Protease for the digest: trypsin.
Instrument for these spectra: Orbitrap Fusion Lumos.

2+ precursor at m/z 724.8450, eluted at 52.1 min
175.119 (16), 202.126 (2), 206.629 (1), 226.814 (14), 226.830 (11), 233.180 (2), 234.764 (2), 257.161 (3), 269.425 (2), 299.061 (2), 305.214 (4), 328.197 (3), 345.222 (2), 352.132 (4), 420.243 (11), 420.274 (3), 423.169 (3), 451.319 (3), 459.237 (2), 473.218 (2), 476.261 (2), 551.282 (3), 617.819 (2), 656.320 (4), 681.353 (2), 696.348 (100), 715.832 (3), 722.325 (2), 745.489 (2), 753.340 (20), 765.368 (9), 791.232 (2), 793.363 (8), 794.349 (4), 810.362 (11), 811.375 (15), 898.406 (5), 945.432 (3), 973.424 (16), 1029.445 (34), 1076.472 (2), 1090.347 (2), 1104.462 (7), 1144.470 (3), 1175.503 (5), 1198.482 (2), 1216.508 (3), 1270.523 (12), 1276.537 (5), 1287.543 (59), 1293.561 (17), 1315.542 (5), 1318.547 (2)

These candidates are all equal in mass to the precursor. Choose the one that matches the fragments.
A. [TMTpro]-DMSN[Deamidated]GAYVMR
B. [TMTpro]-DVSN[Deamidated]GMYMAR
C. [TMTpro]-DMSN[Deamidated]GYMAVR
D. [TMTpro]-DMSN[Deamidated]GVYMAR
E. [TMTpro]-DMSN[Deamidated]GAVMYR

[TMTpro]-DMSN[Deamidated]GYMAVR, listed as C. Matched b and y ions by option: 9 for A, 3 for B, 14 for C, 9 for D and 9 for E.

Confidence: 0.99
What each peak is:
m/z 175.119: y1+
m/z 345.222: y3+
m/z 476.261: y4+
m/z 696.348: y6+
m/z 811.375: y7+
m/z 898.406: y8+
m/z 1029.445: y9+
m/z 420.243: b1+
m/z 551.282: b2+
m/z 753.340: b4+
m/z 810.362: b5+
m/z 973.424: b6+
m/z 1104.462: b7+
m/z 1175.503: b8+
m/z 257.161: y2-NH3+
m/z 328.197: y3-NH3+
m/z 459.237: y4-NH3+
m/z 794.349: y7-NH3+
m/z 945.432: a6+
m/z 1076.472: a7+
m/z 715.832: prec-H2O++
m/z 352.132: int GYM
m/z 423.169: int GYMA
m/z 305.214: tag ion